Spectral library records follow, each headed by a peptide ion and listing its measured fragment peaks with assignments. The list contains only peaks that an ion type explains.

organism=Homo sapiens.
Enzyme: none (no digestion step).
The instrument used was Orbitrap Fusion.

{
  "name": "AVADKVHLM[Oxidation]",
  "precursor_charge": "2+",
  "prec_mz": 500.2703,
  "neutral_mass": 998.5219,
  "moz": [110.071,143.118,166.054,171.113,215.140,223.155,237.135,251.151,279.137,350.219,352.198,379.697,398.187,414.235,416.197,464.750,478.315,480.256,515.266,579.363,584.341,643.361,693.407,694.388,721.401,758.388,765.427,811.416,829.424],
  "i": [8,100,16,33,3,6,7,18,12,7,15,3,4,8,44,5,6,7,13,7,4,17,5,10,8,26,34,6,96],
  "ann": ["imm. H","a(2)","y(1)","b(2)","y(2)-CH4SO","internal HL-CO","internal VH","internal HL","y(2)","internal VHL","b(7)-H2O^2+","y(6)^2+","y(3)-H2O","internal VADK","y(3)","y(8)^2+","internal KVHL","internal DKVH","y(4)","y(5)-CH4SO","b(6)","y(5)","a(7)","y(6)-CH4SO","b(7)","y(6)","y(7)-CH4SO","y(7)-H2O","y(7)"]
}
Chance of being right: 99%

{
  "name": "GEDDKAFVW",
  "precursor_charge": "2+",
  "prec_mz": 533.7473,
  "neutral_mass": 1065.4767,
  "moz": [102.055,120.081,159.077,159.092,187.072,205.098,219.113,304.166,359.157,417.126,430.194,446.276,527.210,545.222,598.248,616.258,735.334,745.314,763.326,834.404,844.385,862.395,880.423],
  "i": [11,19,53,41,36,100,14,16,13,16,23,15,15,28,55,66,19,21,87,11,14,36,10],
  "ann": ["imm. E","imm. F","a(2)","imm. W","b(2)","y(1)","internal AF","y(2)","internal DDK","b(4)","internal DDKA","internal KAFV","b(5)-H2O","b(5)","b(6)-H2O","b(6)","a(7)","b(7)-H2O","b(7)","a(8)","b(8)-H2O","b(8)","y(7)"]
}
Chance of being right: 99%